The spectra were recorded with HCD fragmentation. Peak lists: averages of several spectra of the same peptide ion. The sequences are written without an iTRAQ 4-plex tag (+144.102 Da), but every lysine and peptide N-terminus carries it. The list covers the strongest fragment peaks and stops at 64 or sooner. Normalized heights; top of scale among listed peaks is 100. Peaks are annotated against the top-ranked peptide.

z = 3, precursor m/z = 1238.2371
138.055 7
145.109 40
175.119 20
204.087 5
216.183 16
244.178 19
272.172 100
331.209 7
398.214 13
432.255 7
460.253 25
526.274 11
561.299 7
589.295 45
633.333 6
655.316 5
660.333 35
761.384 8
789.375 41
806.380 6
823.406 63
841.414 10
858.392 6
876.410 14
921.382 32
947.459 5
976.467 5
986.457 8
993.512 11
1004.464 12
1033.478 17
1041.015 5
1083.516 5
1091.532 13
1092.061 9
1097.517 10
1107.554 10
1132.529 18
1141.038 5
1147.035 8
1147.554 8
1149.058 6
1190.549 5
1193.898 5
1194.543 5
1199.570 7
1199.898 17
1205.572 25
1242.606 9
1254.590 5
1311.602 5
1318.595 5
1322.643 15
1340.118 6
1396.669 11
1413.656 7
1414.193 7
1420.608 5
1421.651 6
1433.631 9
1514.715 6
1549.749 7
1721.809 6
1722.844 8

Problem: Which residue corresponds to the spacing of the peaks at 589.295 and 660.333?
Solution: The spacing comes out at 71.038. That corresponds to alanine (A), residue mass 71.037.

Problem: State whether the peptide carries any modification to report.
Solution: Yes. Mods: phosphorylation on S29.

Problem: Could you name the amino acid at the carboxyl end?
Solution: The residue is arginine (R).

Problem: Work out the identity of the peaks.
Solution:
y1 +R	175.119
y2 +P	272.172
y8	921.382
y13	1420.608
b1 +V	244.178
b2 +S	331.209
b3 +E	460.253
b4 +E	589.295
b5 +A	660.333
b6 +E	789.375
b7 +S	876.410
b8 +Q	1004.464
b9 +Q	1132.529
b10 +W	1318.595
b11 +D	1433.631
b14^2 +TSK	947.459
b16^2 +GD	1033.478
b17^2 +Q	1097.517
b18^2 +V	1147.035
b19^2 +S	1190.549
b20^2 +Q	1254.590
b21^2 +N	1311.602
b22^2 +G	1340.118
b23^2 +L	1396.669
y4-H3PO4	398.214
y5-H3PO4	526.274
y6-H3PO4	655.316
y8-H3PO4	823.406
y10-H3PO4	993.512
y11-H3PO4	1107.554
y13-H3PO4	1322.643
y15-H3PO4	1549.749
y17-H3PO4	1721.809
y19-H3PO4^2	1041.015
y21-H3PO4^2	1149.058
y25-H3PO4^2	1413.656
b7-H2O	858.392
b8-H2O	986.457
a1	216.183
a3	432.255
a4	561.299
a6	761.384
a8	976.467
whole tag	145.109
b18^2 13C	1147.554

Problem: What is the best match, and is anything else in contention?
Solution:
1) VSEEAESQQWDTSKGDQVSQNGLPAEQGS(+79.97)PR: firm

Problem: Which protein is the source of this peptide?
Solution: Spectrin beta chain, non-erythrocytic 1 (Sptbn1, Q62261), residues 2109 to 2139.

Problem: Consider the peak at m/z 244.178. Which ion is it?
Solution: The peak at m/z 244.178 comes from b1, that is, the first residue (V), charge 1+.